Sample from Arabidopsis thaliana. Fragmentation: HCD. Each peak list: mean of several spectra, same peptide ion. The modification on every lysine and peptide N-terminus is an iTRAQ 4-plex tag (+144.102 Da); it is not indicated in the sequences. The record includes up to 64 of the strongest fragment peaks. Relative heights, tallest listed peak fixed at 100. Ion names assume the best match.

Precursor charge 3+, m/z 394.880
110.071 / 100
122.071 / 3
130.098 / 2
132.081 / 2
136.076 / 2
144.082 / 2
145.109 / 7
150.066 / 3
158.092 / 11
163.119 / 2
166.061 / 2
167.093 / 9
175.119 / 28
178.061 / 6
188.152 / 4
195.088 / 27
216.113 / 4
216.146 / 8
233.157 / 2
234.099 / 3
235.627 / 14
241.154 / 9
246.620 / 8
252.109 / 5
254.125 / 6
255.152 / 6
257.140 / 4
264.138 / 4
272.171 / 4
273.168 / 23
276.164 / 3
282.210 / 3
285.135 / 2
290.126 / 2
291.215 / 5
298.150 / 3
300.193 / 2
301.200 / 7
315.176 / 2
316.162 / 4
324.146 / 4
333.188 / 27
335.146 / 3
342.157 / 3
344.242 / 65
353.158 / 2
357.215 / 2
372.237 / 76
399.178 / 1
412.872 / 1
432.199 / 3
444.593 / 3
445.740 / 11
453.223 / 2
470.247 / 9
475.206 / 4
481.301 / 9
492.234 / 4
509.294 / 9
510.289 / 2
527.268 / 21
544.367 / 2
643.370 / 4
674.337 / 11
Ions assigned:
y1 175.119
y2 276.164
y3 333.188
y4 470.247
y4^2 235.627
y5 527.268
y5^2 264.138
y6 674.337
b1 216.146
b2 273.168
b3 372.237
b4 509.294
b4^2 255.152
y1-17 158.092
y3-18 315.176
y3-17 316.162
y4-17 453.223
a1 188.152
a3 344.242
a4 481.301
int. GH-28 167.093
int. GH 195.088
int. GHG 252.109
int. HF-28 257.140
int. HF 285.135
int. HFG 342.157
int. GHGT 353.158
int. FGHG 399.178
Imm-H 110.071
whole tag 145.109
First choice: AGVHFGHGTR
How sure: 0.99
Other possibilities: none in contention
Modifications: only the fixed ones | Formula: C49[13C]3H79N18[15N]O13 | Matched intensity: 80% | Bond coverage: 9 of 9 | Protein: Small ribosomal subunit protein uS2c (rps2, P56797) | Position in protein: 16-25 | Protein's organism: Arabidopsis thaliana | Residues whose order the peaks leave open: none